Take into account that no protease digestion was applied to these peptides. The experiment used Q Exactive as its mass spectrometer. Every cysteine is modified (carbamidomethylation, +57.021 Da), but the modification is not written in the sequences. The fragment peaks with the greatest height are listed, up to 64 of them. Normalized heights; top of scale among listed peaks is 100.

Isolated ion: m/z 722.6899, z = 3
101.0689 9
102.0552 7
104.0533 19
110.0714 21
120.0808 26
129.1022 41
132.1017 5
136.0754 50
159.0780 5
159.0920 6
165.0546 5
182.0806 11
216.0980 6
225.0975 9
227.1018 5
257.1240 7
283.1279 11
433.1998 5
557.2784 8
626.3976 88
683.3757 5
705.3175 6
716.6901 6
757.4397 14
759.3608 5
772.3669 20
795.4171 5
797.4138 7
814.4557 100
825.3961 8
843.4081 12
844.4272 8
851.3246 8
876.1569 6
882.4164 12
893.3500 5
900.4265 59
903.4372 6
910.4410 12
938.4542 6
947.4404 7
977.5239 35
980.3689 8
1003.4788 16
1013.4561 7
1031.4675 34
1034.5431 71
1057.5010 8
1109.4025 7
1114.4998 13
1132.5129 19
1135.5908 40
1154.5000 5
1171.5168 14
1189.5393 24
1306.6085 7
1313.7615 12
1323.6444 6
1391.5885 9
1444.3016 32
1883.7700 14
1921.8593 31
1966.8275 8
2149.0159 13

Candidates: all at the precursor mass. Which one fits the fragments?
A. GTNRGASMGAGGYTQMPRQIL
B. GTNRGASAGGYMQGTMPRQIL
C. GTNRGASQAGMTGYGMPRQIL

C, i.e. GTNRGASQAGMTGYGMPRQIL. Matched b and y ions: 7 for A, 8 for B and 18 for C.

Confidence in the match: 99%
Ion assignments: {"imm M": 104.0533, "y1+": 132.1017, "imm Y": 136.0754, "b2+": 159.0780, "int TN": 216.0980, "int QAG": 257.1240, "b6+": 557.2784, "y5+": 626.3976, "b15++": 705.3175, "precursor-H2O+++": 716.6901, "y6+": 757.4397, "b8+": 772.3669, "y7+": 814.4557, "b9-H2O+": 825.3961, "b9+": 843.4081, "b10-H2O+": 882.4164, "b10+": 900.4265, "y8+": 977.5239, "a11+": 1003.4788, "b11-H2O+": 1013.4561, "b11+": 1031.4675, "y9+": 1034.5431, "b12-H2O+": 1114.4998, "b12+": 1132.5129, "y10+": 1135.5908, "b13-H2O+": 1171.5168, "b13+": 1189.5393, "y12+": 1323.6444, "b19+": 1921.8593}